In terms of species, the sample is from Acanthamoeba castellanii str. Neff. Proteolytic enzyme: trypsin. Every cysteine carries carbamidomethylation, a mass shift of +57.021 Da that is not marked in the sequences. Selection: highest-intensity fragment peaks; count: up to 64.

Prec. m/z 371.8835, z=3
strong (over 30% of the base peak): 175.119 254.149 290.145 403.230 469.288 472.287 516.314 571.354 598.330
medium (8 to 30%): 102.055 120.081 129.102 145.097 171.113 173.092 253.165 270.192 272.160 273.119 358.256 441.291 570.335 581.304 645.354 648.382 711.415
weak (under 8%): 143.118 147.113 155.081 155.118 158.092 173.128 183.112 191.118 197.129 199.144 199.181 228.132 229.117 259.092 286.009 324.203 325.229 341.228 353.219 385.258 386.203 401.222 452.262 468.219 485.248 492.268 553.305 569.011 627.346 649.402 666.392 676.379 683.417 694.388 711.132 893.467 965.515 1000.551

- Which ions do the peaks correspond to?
  175.119  y1+ +R
290.145  y2+ +D
403.230  y3+ +L
516.314  y4+ +L
645.354  y5+ +E
1000.551  y8+ +RAQ
270.192  b2+ +LR
341.228  b3+ +A
469.288  b4+ +Q
598.330  b5+ +E
711.415  b6+ +L
158.092  y1-NH3+
273.119  y2-NH3+
386.203  y3-NH3+
627.346  y5-H2O+
492.268  y8-NH3++
253.165  b2-NH3+
324.203  b3-NH3+
452.262  b4-NH3+
581.304  b5-NH3+
694.388  b6-NH3+
441.291  a4+
570.335  a5+
683.417  a6+
229.117  int LD
485.248  int RAQE
102.055  imm E

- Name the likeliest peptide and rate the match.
  #1 LRAQELLDR | 99%

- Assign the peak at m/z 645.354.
  The peak at m/z 645.354 is assigned to y5+, which represents the last 5 residues (ELLDR), charge 1+.